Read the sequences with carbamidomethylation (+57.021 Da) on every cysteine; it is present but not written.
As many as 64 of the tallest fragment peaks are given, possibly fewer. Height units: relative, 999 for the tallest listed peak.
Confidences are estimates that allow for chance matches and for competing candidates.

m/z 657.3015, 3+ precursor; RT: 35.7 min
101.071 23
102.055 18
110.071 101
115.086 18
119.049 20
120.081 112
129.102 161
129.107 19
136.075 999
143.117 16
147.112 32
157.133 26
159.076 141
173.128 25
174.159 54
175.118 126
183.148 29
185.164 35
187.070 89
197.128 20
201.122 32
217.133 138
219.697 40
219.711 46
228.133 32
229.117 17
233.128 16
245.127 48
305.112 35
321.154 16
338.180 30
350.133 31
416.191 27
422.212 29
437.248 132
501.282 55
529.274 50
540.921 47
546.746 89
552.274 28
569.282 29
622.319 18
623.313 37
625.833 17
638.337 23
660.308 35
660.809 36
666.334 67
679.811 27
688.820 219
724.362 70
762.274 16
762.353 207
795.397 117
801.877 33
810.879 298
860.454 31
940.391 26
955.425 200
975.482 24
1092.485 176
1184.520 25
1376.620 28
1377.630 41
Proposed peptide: FGGAGGFGTGGFGGGFGGSFSGK
Assignment confidence: toss-up, 40%
Close rivals: anything else (toss-up, 60%)
Fragment assignments: 120.081 = imm(F) | 129.102 = y(1)-H2O+ | 147.112 = y(1)+ | 422.212 = y(9)++ | 660.308 = y(15)++ | 660.809 = y(15)++ isotope | 679.811 = y(16)-H2O++ | 688.820 = y(16)++ | 762.353 = y(17)++ | 1184.520 = b(15)+ | 1376.620 = y(16)+ | 1377.630 = y(16)+ isotope

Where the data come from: Material from Homo sapiens was analysed. Sample details: material: ancient dental calculus. Protease used: trypsin.